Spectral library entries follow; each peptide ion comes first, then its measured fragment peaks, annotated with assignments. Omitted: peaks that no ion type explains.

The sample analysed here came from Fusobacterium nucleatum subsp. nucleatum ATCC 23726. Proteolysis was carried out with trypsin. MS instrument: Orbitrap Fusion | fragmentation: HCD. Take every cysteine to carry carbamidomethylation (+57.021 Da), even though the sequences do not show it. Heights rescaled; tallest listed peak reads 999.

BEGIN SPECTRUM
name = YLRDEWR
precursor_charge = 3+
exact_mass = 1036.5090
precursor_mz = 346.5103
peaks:
1) 102.055: 56 immonium E
2) 112.087: 75 immonium R-17
3) 136.076: 999 immonium Y
4) 158.093: 129 y1-17
5) 159.092: 168 immonium W
6) 175.120: 307 y1
7) 344.173: 67 y2-17
8) 361.200: 232 y2
9) 385.221: 94 int LRD
10) 437.732: 92 y6^2
11) 490.243: 108 y3
12) 514.264: 87 int LRDE
13) 605.270: 86 y4
END SPECTRUM
Confidence: 0.99

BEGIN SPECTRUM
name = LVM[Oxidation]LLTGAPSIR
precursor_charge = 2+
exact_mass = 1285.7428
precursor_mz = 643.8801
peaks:
1) 173.129: 78 int SI-28
2) 175.119: 184 y1
3) 185.165: 234 a2
4) 201.124: 92 int SI
5) 213.160: 208 b2
6) 215.139: 80 int LT
7) 233.132: 236 int M[Oxidation]L-28
8) 247.111: 91 int VM[Oxidation]
9) 261.127: 162 int M[Oxidation]L
10) 360.196: 567 b3
11) 374.211: 170 int M[Oxidation]LL
12) 445.282: 89 a4
13) 472.289: 214 y4
14) 473.282: 103 b4
15) 543.326: 84 y5
16) 600.348: 509 y6
17) 701.396: 999 y7
18) 814.480: 587 y8
19) 927.564: 364 y9
20) 1010.600: 214 y10-64
END SPECTRUM
Confidence: 0.99

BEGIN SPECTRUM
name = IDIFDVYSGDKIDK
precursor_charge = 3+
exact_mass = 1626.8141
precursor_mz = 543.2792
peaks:
1) 136.076: 899 immonium Y
2) 147.113: 205 y1
3) 201.124: 999 a2
4) 229.119: 701 b2
5) 262.140: 161 y2
6) 376.188: 300 int DIF
7) 491.215: 197 int DIFD
8) 503.320: 216 y4
9) 675.369: 246 y6
10) 762.401: 633 y7
11) 925.465: 696 y8
12) 1024.533: 204 y9
13) 1139.559: 262 y10
END SPECTRUM
Confidence: 0.99